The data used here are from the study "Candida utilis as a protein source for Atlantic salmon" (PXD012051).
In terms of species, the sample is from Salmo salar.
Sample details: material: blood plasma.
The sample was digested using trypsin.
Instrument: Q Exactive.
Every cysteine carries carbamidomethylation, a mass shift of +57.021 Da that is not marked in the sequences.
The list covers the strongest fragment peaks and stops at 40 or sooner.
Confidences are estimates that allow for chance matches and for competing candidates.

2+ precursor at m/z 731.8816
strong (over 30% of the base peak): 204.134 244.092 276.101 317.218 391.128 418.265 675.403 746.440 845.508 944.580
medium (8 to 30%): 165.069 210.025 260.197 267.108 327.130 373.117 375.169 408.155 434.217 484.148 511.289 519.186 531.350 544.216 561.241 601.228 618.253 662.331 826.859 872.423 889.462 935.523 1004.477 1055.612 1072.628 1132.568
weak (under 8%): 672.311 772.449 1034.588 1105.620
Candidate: DQM[+15.9949]QVVAGSLTLGK
Match probability: 0.99
Matched intensity: 69%
Source protein: trypsin (habp2, A0A1S3N3C0)
Neutral mass: 1461.749 Da
Order not fixed by the main ion series: D1-Q2, G8-S9, G13-K14
Labelled peaks: 845.508: y9, 746.440: y8, 244.092: b2, 276.101: internal QM[+15.9949], 675.403: y7, 317.218: y3, 204.134: y2, 944.580: y10, 391.128: b3, 418.265: y4, 519.186: b4, 618.253: b5, 375.169: internal M[+15.9949]QV, 373.117: b3-18, 1055.612: y11-17, 327.130: b3-64, 1072.628: y11, 531.350: y5, 601.228: b5-17
Likely also present: HENYKETSTAVYNDIAVLK/3 at m/z 732.37, with 260.197: y2, 267.108: b2, 544.216: b4, 672.311: b5, 935.523: y8, 1034.588: y9, 1105.620: y10